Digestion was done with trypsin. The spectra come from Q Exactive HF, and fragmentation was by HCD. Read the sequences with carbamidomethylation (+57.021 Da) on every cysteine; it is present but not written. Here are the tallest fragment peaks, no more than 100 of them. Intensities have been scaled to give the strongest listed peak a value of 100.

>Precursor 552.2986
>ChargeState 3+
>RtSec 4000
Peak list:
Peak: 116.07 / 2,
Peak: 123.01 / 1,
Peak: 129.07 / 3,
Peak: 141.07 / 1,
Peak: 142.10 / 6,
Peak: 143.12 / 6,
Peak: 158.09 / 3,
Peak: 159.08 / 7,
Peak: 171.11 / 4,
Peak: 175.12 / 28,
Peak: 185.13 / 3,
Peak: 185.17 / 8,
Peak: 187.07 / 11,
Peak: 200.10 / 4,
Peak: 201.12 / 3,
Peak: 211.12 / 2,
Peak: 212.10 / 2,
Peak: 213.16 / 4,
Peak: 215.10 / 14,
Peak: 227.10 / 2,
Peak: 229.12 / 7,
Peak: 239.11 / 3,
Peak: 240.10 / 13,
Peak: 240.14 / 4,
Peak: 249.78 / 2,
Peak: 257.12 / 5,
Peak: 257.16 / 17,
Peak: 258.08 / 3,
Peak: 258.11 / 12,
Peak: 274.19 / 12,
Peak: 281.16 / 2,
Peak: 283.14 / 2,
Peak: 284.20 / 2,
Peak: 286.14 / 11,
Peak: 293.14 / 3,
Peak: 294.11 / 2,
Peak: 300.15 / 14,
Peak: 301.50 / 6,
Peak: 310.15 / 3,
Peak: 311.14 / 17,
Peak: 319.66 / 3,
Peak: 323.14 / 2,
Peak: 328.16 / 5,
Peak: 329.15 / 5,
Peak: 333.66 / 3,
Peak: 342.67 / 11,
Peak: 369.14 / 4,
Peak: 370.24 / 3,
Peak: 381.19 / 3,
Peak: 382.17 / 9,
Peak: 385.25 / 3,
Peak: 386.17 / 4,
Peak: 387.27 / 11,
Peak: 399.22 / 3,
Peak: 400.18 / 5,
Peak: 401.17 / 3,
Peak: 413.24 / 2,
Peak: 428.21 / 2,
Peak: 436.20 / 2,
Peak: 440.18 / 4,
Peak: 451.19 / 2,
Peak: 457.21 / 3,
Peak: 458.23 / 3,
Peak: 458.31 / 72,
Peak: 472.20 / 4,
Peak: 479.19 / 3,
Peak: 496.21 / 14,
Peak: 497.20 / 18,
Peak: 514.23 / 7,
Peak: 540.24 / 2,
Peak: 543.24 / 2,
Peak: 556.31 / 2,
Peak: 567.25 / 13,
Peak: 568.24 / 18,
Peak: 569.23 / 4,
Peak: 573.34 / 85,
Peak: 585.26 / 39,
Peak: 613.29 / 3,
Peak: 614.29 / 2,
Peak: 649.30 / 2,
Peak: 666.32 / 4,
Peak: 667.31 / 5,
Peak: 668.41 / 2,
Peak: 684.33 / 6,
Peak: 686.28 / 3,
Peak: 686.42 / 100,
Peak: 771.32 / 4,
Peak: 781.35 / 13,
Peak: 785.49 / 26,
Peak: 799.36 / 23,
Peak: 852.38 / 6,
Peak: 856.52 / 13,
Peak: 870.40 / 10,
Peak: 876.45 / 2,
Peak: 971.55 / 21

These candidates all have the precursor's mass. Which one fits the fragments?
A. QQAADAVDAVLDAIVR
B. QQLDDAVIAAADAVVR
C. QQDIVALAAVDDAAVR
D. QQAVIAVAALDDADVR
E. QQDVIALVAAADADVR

The answer is QQAADAVDAVLDAIVR, option A. b and y ions matched to peaks: 16 for A, 3 for B, 3 for C, 4 for D and 3 for E.

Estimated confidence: confident
Interpreted peaks: y6 (686.42); y5 (573.34); y4 (458.31); b6 (585.26); y1 (175.12); y7 (785.49); b8 (799.36); y9 (971.55); b5-NH3 (497.20); b6-NH3 (568.24); y2-NH3 (257.16); b3-NH3 (311.14); internal-VD (215.10); b5-H2O (496.21); internal-LDA (300.15); b6-H2O (567.25); y8 (856.52); b8-H2O (781.35); b2-NH3 (240.10); internal-AAD (258.11); y2 (274.19); internal-AD (187.07); internal-DAV (286.14); y3 (387.27); b9 (870.40); internal-VL-CO (185.17); b5 (514.23); internal-LD (229.12); internal-AD-CO (159.08); internal-AV-CO (143.12); b9-H2O (852.38); b7 (684.33); b2 (257.12); b3 (328.16); internal-AADA (329.15); internal-VL (213.16); internal-AV (171.11); b7-H2O (666.32); internal-QAAD (386.17); internal-QA (200.10); b2-H2O (239.11); b3-H2O (310.15); b4-H2O (381.19); internal-LD-CO (201.12); y1-NH3 (158.09); internal-DAVD (401.17); internal-AI (185.13); y3-NH3 (370.24); y5-NH3 (556.31); internal-LDAI (413.24); y6-H2O (668.41); internal-AVL (284.20)